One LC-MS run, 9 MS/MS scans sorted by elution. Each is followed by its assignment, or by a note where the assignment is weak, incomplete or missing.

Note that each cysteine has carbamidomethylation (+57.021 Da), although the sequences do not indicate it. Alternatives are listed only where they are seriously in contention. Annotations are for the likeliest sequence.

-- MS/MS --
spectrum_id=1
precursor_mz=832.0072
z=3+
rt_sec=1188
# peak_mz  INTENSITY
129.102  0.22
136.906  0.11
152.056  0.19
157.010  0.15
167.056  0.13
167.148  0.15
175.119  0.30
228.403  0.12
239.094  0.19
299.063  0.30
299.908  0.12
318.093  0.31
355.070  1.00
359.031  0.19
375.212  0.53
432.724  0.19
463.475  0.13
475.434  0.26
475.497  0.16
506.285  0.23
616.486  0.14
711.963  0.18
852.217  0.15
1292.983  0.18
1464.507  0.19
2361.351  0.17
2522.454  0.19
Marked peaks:
- y1, 175.119
- y4, 506.285
- y6++, 375.212
- y7++, 432.724
- b3, 318.093
Peptide matches: {"DSDAES[Phospho]DAGKKESDDDSRPPHR": "less likely, 35%", "DSDAESDAGKKES[Phospho]DDDSRPPHR": "less likely, 25%"}
These differ only in where the modification sits.
Neutral mass: 2493.000 Da

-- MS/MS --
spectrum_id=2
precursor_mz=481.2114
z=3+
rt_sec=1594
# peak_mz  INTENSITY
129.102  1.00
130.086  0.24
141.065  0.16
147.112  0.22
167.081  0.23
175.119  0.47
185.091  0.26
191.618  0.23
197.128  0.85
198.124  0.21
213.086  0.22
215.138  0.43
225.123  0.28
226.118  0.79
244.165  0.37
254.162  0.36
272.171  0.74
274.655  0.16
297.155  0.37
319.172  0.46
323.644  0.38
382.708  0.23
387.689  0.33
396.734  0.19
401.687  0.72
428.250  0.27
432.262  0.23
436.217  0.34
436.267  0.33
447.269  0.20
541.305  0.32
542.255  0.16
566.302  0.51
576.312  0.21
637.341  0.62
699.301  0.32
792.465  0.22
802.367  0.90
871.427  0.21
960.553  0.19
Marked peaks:
- y1, 175.119
- y3, 319.172
- y4, 447.269
- y5, 576.312
- y7-H3PO4++, 387.689
- y8-H3PO4, 871.427
- y8-H3PO4++, 436.217
- b2-H2O, 225.123
- a2, 215.138
Peptide matches: {"ELETPS[Phospho]EEKSGR": "almost certain, 98%"}
Precursor error: -0.7 ppm; Bonds covered: 4 of 11; Neutral mass: 1440.612 Da

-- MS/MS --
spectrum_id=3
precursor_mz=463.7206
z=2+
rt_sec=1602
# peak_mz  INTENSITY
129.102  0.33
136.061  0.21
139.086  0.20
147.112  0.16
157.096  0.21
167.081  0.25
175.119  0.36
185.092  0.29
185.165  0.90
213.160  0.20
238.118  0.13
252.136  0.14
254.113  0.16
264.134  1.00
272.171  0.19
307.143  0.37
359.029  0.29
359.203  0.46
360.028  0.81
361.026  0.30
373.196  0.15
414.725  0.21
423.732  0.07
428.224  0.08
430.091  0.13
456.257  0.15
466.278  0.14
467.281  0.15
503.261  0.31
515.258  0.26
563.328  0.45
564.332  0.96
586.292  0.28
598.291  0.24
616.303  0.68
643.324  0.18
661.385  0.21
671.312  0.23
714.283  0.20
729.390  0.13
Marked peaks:
- y1, 175.119
- y3, 359.203
- y6, 714.283
- b2, 213.160
- y4-H3PO4, 428.224
- y5-H3PO4, 515.258
- y6-H3PO4, 616.303
- y7-H3PO4, 729.390
- a2, 185.165
- parent-H3PO4++, 414.725
Peptide matches: {"VLTSS[Phospho]PSR": "highly likely, 90%", "VLTS[Phospho]SPSR": "less likely, 10%"}
These differ only in where the modification sits.
Precursor error: -0.4 ppm; Bonds covered: 3 of 7; Neutral mass: 925.427 Da

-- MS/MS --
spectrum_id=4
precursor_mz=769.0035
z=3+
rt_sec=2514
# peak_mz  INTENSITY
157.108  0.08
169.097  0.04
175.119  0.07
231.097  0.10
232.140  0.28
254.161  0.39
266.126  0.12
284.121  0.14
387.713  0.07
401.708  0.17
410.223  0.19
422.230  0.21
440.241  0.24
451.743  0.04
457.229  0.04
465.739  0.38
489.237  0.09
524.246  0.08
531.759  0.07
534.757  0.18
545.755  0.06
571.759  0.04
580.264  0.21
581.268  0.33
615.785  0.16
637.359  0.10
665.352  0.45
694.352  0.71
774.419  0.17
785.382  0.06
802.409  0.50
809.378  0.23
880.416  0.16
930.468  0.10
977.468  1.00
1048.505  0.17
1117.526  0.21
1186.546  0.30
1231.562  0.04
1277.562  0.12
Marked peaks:
- y1, 175.119
- y2, 232.140
- y4, 524.246
- y5, 581.268
- y6, 694.352
- y7, 809.378
- y8, 880.416
- y9, 977.468
- y9++, 489.237
- y10, 1048.505
- b2, 254.161
- b3, 440.241
- b5, 665.352
- b6, 802.409
- b6++, 401.708
- b7, 930.468
- b7++, 465.739
- b8++, 545.755
- y1-H2O, 157.108
- y11-H3PO4, 1117.526
- y12-H3PO4, 1277.562
- b3-H2O, 422.230
- b6-NH3, 785.382
- b7-NH3++, 457.229
- b9-H3PO4++, 580.264
- b10-H3PO4++, 615.785
- a5, 637.359
- a6, 774.419
- int AP, 169.097
- int QH, 266.126
Peptide matches: {"RPWPQHQCS[Phospho]APADLGYEGR": "almost certain, 99%"}
Precursor error: -0.4 ppm; Bonds covered: 15 of 18; Neutral mass: 2303.989 Da

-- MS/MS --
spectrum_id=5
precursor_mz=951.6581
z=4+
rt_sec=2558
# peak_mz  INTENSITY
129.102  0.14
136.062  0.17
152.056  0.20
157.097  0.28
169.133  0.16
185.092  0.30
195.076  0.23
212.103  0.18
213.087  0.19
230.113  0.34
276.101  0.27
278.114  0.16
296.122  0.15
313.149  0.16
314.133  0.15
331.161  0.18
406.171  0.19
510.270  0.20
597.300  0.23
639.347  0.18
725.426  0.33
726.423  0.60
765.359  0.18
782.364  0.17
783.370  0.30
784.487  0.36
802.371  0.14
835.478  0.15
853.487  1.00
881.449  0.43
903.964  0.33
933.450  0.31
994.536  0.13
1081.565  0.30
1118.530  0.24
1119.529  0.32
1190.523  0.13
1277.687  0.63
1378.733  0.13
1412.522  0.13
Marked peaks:
- y4, 510.270
- y5, 597.300
- y8, 881.449
- y9, 994.536
- y10, 1081.565
- y12, 1277.687
- y12++, 639.347
- y13, 1378.733
- y1-H2O, 129.102
- b2-H2O, 213.087
- b3-H2O, 314.133
- int QSP, 313.149
- int TTQ, 331.161
Peptide matches: {"ETTQPETCDGHGCETVS[Phospho]PSNSATPVSLGVQSPEHK": "less likely, 35%", "ETTQPETCDGHGCETVSPS[Phospho]NSATPVSLGVQSPEHK": "less likely, 5%"}
These differ only in where the modification sits.
Neutral mass: 3802.603 Da

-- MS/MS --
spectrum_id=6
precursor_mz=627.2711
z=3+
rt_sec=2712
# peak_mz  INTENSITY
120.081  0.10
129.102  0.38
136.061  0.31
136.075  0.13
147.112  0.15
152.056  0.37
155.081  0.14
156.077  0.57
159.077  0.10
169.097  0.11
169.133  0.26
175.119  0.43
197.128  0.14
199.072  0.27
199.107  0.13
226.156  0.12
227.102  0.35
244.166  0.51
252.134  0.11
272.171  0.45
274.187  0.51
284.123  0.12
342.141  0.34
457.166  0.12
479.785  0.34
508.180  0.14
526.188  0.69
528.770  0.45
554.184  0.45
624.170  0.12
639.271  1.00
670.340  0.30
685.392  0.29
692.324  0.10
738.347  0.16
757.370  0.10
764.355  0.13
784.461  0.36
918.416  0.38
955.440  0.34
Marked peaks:
- y1, 156.077
- y3, 342.141
- y4, 457.166
- y5, 624.170
- b7, 670.340
- b8, 757.370
- y5-H3PO4, 526.188
- y6-H3PO4, 639.271
- y7-H3PO4, 738.347
- b10-H2O, 955.440
Peptide matches: {"LPATSAESESAVIS[Phospho]DGEH": "highly likely, 90%"}
Precursor error: +1.6 ppm; Bonds covered: 6 of 17; Neutral mass: 1878.791 Da

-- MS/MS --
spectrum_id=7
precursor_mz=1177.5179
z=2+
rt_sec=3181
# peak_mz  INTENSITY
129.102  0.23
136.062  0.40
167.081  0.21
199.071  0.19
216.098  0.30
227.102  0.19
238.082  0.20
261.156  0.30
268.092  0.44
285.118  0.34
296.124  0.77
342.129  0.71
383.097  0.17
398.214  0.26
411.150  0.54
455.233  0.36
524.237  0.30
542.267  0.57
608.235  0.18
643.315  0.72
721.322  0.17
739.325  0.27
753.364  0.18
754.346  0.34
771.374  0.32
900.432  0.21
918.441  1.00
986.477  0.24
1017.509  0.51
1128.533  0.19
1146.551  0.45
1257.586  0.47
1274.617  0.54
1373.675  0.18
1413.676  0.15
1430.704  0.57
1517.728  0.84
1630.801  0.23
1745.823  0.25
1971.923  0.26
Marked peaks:
- y2, 261.156
- y3, 398.214
- y4, 455.233
- y5, 542.267
- y6, 643.315
- y7, 771.374
- y8, 918.441
- y9, 1017.509
- y10, 1146.551
- y11, 1274.617
- y12, 1373.675
- y13, 1430.704
- y14, 1517.728
- y15, 1630.801
- y16, 1745.823
- y18, 1971.923
- y18++, 986.477
- b2, 216.098
- b3, 383.097
- y1-H2O, 129.102
- y7-H2O, 753.364
- y7-NH3, 754.346
- y8-H2O, 900.432
- y11-NH3, 1257.586
- y13-NH3, 1413.676
- b2-NH3, 199.071
- b3-H3PO4, 285.118
- b7-H3PO4, 739.325
- parent-H3PO4++, 1128.533
- int PE, 227.102
- int PED, 342.129
Peptide matches: {"SQS[Phospho]PEDLSGVQEVFQTSGHNK": "almost certain, 99%"}
Precursor error: -0.5 ppm; Bonds covered: 17 of 20; Neutral mass: 2353.021 Da

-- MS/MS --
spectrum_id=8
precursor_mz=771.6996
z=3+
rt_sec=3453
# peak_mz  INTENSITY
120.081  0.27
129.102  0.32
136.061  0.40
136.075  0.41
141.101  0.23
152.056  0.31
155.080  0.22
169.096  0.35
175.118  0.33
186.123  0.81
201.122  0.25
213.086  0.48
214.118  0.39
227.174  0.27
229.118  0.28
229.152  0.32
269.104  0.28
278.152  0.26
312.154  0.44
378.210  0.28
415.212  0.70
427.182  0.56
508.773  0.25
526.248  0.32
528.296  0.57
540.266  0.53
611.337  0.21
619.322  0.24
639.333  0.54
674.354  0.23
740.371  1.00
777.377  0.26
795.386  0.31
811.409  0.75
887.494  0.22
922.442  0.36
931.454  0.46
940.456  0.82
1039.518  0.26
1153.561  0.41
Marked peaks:
- y2, 278.152
- y3, 415.212
- y4, 528.296
- y6, 740.371
- y7, 811.409
- y8, 940.456
- y9, 1039.518
- y10, 1153.561
- b3, 312.154
- b5, 526.248
- b6, 639.333
- y1-H2O, 129.102
- y8-H2O, 922.442
- b8-H3PO4, 795.386
- a6, 611.337
- int AP-CO, 141.101
- int PG, 155.080
- int AP, 169.096
- int NV-CO, 186.123
- int IS, 201.122
- int PD, 213.086
- int NV, 214.118
- int DI, 229.118
- int HM, 269.104
- int PDVD, 427.182
- int PDVDI, 540.266
Peptide matches: {"VPDVDISS[Phospho]PGINVEAPDIHMK": "more likely than not, 75%", "VPDVDIS[Phospho]SPGINVEAPDIHMK": "less likely, 25%"}
These differ only in where the modification sits.
Neutral mass: 2312.077 Da

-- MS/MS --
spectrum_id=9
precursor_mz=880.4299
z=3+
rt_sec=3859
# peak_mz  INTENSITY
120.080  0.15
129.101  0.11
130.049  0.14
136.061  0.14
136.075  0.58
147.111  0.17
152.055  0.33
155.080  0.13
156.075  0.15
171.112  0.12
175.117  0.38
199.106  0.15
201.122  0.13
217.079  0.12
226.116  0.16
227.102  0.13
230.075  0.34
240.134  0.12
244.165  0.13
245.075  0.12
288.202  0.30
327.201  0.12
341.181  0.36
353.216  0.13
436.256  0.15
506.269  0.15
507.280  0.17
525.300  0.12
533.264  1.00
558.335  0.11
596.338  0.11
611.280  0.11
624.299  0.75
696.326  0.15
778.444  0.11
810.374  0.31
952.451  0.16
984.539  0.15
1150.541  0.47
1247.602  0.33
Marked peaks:
- y1, 175.117
- y5, 533.264
- y6, 696.326
- y7, 810.374
- y9, 952.451
- y11, 1150.541
- y12, 1247.602
- y12++, 624.299
- b2, 199.106
- b4, 341.181
- b6, 525.300
- b7, 596.338
- b5-H2O, 436.256
- b9-H3PO4, 778.444
- a2, 171.112
- int PAA, 240.134
- int AALA, 327.201
- int PAAL, 353.216
- immonium Y, 136.075
Peptide matches: {"TPAALAALS[Phospho]LTGSGTPPTAANYPSSSR": "about even, 50%", "TPAALAALSLTGS[Phospho]GTPPTAANYPSSSR": "less likely, 20%", "TPAALAALSLTGSGT[Phospho]PPTAANYPSSSR": "less likely, 15%", "TPAALAALSLT[Phospho]GSGTPPTAANYPSSSR": "less likely, 10%"}
These differ only in where the modification sits.
Neutral mass: 2638.268 Da

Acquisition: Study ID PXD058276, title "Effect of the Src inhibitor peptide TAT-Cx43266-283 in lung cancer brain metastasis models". Sampled organism(s): Mus musculus. The study tests whether the Src inhibitor peptide TAT-Cx43266-283 acts against lung cancer brain metastasis, using cancer stem cells from the murine LLC lung cancer line in vitro and as intracranial implants in immunocompetent mice. Phosphoproteomics of cells or brain tumour tissue was used to find signalling pathways changed by the peptide. The sample: extract: phosphopeptides (titanium dioxide enrichment). Protease used: trypsin. Recorded on Q Exactive.